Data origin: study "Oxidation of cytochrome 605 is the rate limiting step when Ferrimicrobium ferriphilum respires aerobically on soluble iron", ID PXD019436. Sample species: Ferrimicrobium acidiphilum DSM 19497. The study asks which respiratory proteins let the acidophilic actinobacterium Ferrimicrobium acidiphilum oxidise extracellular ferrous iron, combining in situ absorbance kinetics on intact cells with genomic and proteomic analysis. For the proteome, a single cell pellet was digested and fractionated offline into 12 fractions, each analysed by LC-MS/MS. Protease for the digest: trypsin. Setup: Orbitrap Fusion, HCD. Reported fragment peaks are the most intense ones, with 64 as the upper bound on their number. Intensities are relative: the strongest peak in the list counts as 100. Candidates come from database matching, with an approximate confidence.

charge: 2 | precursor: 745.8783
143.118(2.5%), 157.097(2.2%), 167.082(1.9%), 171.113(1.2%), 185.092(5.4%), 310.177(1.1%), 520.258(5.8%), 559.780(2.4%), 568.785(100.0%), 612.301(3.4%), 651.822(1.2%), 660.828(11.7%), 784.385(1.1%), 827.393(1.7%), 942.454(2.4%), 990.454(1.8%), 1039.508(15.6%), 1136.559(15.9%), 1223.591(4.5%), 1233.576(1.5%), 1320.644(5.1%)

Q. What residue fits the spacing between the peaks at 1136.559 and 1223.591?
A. The observed gap, 87.032, agrees with the residue mass of serine (S), 87.032.

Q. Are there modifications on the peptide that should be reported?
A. Modifications to report: none.

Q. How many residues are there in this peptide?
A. It has 15 residues.

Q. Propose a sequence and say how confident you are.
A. AVPSPPGTTQSSAYK
How sure: 0.99
Other possibilities: nothing close

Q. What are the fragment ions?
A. y11^2 568.785, y11 1136.559, y10 1039.508, y13^2 660.828, y10^2 520.258, int PS 185.092, y13 1320.644, y12 1223.591, y12^2 612.301, a2 143.118, y9 942.454, y11-18^2 559.780, int PS-28 157.097, int PS-18 167.082, y13-18^2 651.822, b2 171.113, y2 310.177, y7 784.385

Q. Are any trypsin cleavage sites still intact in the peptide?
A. It has none.

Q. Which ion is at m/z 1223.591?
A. Peak m/z 1223.591 -> y12: the last 12 residues (SPPGTTQSSAYK), charge 1+.

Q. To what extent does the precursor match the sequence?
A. Theoretical m/z = 745.8779, thus error = +0.5 ppm.

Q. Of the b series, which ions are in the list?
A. b2.